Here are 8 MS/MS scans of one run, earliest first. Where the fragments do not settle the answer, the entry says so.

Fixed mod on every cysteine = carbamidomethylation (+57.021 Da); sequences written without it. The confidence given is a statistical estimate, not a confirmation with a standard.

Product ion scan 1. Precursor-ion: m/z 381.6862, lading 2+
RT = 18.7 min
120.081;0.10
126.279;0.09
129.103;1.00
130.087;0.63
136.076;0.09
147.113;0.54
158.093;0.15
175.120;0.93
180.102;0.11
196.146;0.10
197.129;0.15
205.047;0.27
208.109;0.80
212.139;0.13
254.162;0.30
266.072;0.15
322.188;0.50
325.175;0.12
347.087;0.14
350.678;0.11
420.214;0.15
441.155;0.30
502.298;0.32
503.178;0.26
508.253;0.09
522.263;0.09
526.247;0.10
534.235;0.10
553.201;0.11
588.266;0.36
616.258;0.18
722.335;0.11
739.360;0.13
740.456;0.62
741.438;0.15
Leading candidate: no confident match

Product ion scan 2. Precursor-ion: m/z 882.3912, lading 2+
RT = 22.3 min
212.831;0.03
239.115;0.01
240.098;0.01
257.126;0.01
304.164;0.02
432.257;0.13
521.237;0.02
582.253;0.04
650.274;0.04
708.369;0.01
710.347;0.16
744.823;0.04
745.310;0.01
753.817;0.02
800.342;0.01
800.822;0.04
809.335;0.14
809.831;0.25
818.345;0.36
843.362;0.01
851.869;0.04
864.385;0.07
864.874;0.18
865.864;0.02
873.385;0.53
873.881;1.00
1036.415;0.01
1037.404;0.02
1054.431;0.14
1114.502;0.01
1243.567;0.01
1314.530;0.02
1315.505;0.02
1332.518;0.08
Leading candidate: unassigned

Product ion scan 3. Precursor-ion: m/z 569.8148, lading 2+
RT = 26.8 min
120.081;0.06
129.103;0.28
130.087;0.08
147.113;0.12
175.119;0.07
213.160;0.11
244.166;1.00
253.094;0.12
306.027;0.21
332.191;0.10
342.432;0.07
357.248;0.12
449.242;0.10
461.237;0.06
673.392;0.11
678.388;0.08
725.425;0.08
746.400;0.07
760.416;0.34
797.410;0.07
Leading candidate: AGLHSLVEGQK - strong
Calculated monoisotopic mass: 1137.6142 Da
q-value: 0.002
Source protein: Cold-shock family protein (BruAb1_0445, Q57EU3)
Residues: 37-47
Order taken from the database: A1-L3, L6-V7, G9-Q10
Fragment ions:
mz,ion
760.416,y7
129.103,y1-H2O
147.113,y1
673.392,y6
332.191,y3
449.242,y8²⁺
678.388,b7
130.087,y1-NH3
461.237,y4

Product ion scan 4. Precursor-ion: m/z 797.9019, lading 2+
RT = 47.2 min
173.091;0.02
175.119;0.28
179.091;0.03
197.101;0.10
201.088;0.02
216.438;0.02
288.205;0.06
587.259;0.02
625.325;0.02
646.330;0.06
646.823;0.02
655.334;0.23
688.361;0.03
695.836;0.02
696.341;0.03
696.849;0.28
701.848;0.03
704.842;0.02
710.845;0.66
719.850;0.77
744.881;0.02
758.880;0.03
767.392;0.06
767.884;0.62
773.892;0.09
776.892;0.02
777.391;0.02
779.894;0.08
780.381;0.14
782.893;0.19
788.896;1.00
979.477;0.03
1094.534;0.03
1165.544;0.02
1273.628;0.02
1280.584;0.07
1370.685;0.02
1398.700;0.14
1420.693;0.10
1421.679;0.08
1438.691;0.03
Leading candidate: unassigned

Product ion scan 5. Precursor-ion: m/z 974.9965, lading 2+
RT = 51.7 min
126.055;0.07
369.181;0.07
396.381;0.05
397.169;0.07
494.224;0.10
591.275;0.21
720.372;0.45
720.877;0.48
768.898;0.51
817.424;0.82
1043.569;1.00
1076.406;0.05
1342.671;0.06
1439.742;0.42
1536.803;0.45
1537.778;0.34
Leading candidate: VDTPPPPSDPQALSLMQR - strong
Calculated monoisotopic mass: 1947.9724 Da
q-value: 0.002
Source protein: 3-deoxy-D-manno-octulosonic acid transferase (kdtA, Q579N0)
Residues: 213-230
Order taken from the database: V1-T3, P7-D9, P10-R18
Fragment ions:
mz,ion
1043.569,y9
817.424,y15²⁺
768.898,y14²⁺
720.877,y13²⁺ isotope
720.372,y13²⁺
1439.742,y13
591.275,PPPPSD internal
494.224,PPPSD internal
1342.671,y12

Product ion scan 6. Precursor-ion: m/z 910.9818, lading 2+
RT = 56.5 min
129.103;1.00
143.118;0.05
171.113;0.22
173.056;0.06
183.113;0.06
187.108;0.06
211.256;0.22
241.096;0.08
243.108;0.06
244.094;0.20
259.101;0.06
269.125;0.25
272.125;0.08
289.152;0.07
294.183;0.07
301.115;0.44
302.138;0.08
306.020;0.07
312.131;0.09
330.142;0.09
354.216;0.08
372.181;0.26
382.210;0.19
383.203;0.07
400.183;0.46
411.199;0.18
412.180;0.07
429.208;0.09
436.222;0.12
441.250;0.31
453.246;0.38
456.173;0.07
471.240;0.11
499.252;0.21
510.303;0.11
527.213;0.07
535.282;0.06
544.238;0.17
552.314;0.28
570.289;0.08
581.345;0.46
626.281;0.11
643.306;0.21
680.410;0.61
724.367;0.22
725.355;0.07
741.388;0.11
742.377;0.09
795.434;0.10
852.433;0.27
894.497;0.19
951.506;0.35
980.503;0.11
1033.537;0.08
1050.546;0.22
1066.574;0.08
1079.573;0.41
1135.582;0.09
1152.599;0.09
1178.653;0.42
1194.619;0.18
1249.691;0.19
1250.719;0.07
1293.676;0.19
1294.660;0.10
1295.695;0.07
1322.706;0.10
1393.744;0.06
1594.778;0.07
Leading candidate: unassigned

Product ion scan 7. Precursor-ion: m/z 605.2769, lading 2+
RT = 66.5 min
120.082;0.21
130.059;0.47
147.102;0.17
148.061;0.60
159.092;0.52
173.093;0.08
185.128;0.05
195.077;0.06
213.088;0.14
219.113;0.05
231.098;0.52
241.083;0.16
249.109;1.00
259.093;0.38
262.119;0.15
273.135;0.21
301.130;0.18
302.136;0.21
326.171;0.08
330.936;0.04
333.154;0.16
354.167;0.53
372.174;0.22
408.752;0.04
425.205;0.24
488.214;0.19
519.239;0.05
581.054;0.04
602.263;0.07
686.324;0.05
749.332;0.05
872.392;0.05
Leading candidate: EELAFNWATE - strong
Calculated monoisotopic mass: 1208.5350 Da
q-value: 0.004
Source protein: DUF2218 domain-containing protein (BruAb1_1279, Q57CL8)
Residues: 85-94
Order taken from the database: A4-A8
Fragment ions:
mz,ion
249.109,y2
148.061,y1
354.167,b3-H2O
231.098,a2
159.092,immonium W
259.093,b2
425.205,b4-H2O
372.174,b3
302.136,y3-H2O
273.135,NW-CO internal
120.082,immonium F
488.214,y4-H2O
301.130,NW internal
241.083,b2-H2O
333.154,AFN internal
262.119,FN internal
173.093,AT internal
602.263,y5-H2O
219.113,AF internal
749.332,y6-H2O
872.392,b7-H2O
185.128,LA internal
686.324,b6-H2O

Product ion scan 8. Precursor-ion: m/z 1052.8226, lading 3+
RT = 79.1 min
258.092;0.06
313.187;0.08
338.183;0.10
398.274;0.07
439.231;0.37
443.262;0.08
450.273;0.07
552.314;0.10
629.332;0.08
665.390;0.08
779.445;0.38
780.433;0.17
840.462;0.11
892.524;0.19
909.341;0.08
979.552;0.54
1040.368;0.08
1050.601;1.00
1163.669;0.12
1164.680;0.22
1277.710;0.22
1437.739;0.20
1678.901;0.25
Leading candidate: none found

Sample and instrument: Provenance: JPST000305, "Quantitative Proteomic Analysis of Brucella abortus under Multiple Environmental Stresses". Organism of origin: Brucella abortus. Sample conditions: strain: 104-M; material: cells. The proteins were cleaved with trypsin. The experiment used Q Exactive as its mass spectrometer.